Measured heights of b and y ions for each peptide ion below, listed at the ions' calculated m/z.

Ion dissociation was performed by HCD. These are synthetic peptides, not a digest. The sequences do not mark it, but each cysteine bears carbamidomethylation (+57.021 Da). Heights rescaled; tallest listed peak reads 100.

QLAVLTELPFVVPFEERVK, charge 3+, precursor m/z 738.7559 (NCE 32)
242.150 16 b2
313.187 16 b3
402.282 3 y3
412.255 5 b4
452.748 25 y7++
502.282 3 y8++
525.340 2 b5
531.325 6 y4
660.367 6 y5
673.877 23 y11++
730.419 7 y12++
755.430 4 b7
807.436 6 y6
845.464 10 y14++
868.514 7 b8
902.006 9 y15++
904.489 100 y7
951.540 2 y16++
987.059 3 y17++
1003.557 20 y8
1102.625 8 y9
1112.635 2 b10
1249.694 3 y10
1346.747 25 y11
1459.831 2 y12

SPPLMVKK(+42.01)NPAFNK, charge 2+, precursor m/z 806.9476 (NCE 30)
147.113 13 y1
185.092 53 b2
261.156 39 y2
282.145 28 b3
377.220 3 b7++
395.229 31 b4
408.224 28 y3
479.261 3 y4
526.269 29 b5
576.314 49 y5
609.837 7 y10++
625.338 36 b6
690.357 24 y6
714.905 68 y12++
753.433 3 b7
763.432 100 y13++
860.462 38 y7
923.538 10 b8
988.557 47 y8
1037.581 24 b9
1087.626 43 y9
1134.634 2 b10
1205.671 18 b11
1218.666 43 y10
1331.750 20 y11
1352.740 14 b12
1428.803 93 y12

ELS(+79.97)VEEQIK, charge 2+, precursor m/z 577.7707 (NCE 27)
147.113 19 y1
243.134 9 b2
260.197 11 y2
388.255 9 y3
410.132 2 b3
513.249 2 y8++
517.298 32 y4
646.341 100 y5
745.409 12 y6
912.407 22 y7

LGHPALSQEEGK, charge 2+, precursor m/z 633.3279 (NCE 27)
147.113 2 y1
204.134 9 y2
308.172 87 b3
333.177 4 y3
405.224 2 b4
462.219 2 y4
476.262 3 b5
479.746 10 y9++
548.275 42 y10++
576.786 8 y11++
589.346 5 b6
590.278 1 y5
677.310 7 y6
790.394 4 y7
804.436 1 b8
861.431 7 y8
933.479 3 b9
958.484 100 y9
1062.521 6 b10
1119.543 2 b11

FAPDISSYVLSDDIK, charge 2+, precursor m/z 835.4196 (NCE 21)
219.113 4 b2
260.197 2 y2
431.193 1 b4
544.277 5 b5
577.283 3 y5
631.309 1 b6
690.367 3 y6
726.367 100 y13++
761.885 3 y14++
789.435 3 y7
952.499 2 y8
1039.531 3 y9
1126.563 9 y10
1239.647 2 y11
1451.726 4 y13

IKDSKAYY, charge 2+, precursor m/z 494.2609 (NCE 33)
182.081 46 y1
242.186 14 b2
322.192 2 b6++
345.145 18 y2
357.213 8 b3
403.724 10 b7++
437.719 100 y7++
544.277 12 y4
572.340 7 b5
631.309 26 y5
643.377 10 b6
746.336 100 y6
806.441 11 b7
874.430 64 y7

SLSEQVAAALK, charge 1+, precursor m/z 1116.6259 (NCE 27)
331.234 10 y3
402.271 42 y4
473.308 73 y5
545.257 14 b5
572.377 21 y6
644.325 27 b6
700.435 19 y7
715.362 39 b7
786.399 46 b8
857.436 100 b9
916.510 22 y9
970.520 52 b10

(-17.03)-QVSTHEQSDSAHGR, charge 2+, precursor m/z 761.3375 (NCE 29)
175.119 13 y1
232.140 41 y2
298.140 3 b3
369.199 30 y3
440.236 12 y4
527.268 84 y5
536.246 65 b5
562.247 99 y10++
612.771 35 y11++
642.295 20 y6
645.771 3 b12++
656.287 49 y12++
665.289 75 b6
729.327 67 y7
793.348 40 b7
857.386 86 y8
880.380 9 b8
986.429 100 y9
995.406 44 b9
1082.438 8 b10
1123.488 19 y10
1153.476 10 b11
1290.535 17 b12
1347.556 4 b13

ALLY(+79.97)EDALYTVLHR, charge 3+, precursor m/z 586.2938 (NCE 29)
175.119 25 y1
185.128 47 b2
262.669 5 y4++
298.213 4 b3
312.178 28 y2
313.193 12 y5++
394.724 21 y6++
425.262 63 y3
451.266 3 y7++
524.330 43 y4
625.378 100 y5
730.334 17 y11++
785.312 30 b6
786.877 47 y12++
788.441 82 y6
856.349 26 b7
901.525 24 y7
969.433 7 b8
972.562 12 y8
1087.589 7 y9

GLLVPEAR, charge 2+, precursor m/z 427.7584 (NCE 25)
171.113 11 b2
175.119 1 y1
236.629 12 y4++
246.156 10 y2
284.197 47 b3
286.164 2 y5++
383.265 5 b4
472.251 100 y4
571.320 26 y5
684.404 25 y6

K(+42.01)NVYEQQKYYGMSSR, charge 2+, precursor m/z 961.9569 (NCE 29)
175.119 5 y1
262.151 6 y2
285.156 100 b2
349.183 17 y3
384.224 93 b3
537.245 62 y5
547.287 8 b4
676.330 18 b5
688.817 7 y11++
700.308 72 y6
770.348 29 y12++
819.883 33 y13++
863.372 79 y7
876.904 32 y14++
991.467 48 y8
1119.525 51 y9
1223.605 24 b9
1247.584 57 y10
1376.626 66 y11
1539.690 65 y12
1638.758 21 y13

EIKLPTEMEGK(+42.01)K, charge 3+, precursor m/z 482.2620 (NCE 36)
147.113 32 y1
243.134 6 b2
317.218 37 y2
371.229 8 b3
374.240 100 y3
481.237 7 y8++
484.313 18 b4
503.282 85 y4
581.366 2 b5
634.323 75 y5
682.413 2 b6
763.365 24 y6
864.413 9 y7
961.466 12 y8
1074.550 1 y9

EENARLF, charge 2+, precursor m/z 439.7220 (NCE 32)
166.086 36 y1
279.170 10 y2
435.271 33 y3
506.309 41 y4
600.274 5 b5
620.352 100 y5
749.394 12 y6

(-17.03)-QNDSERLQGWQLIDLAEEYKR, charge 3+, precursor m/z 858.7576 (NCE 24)
175.119 21 y1
226.082 2 b2
303.214 8 y2
341.109 4 b3
362.685 3 y5++
398.203 11 y6++
413.688 2 b7++
428.141 3 b4
454.745 48 y7++
466.277 15 y3
477.717 3 b8++
506.228 10 b9++
512.259 27 y8++
557.184 2 b5
568.801 40 y9++
595.320 23 y4
599.268 31 b10++
625.343 28 y10++
663.297 62 b11++
689.372 19 y11++
713.285 9 b6
719.839 99 b12++
724.362 50 y5
776.381 18 b13++
782.412 7 y12++
795.400 75 y6
810.923 19 y13++
826.369 22 b7
833.895 13 b14++
874.952 4 y14++
890.437 8 b15++
908.484 32 y7
925.955 3 b16++
931.494 3 y15++
954.428 66 b8
1011.449 31 b9
1023.511 100 y8
1136.595 49 y9
1197.528 33 b10
1249.679 26 y10
1325.587 35 b11
1377.737 9 y11
1438.671 24 b12
1551.755 7 b13
1666.782 12 b14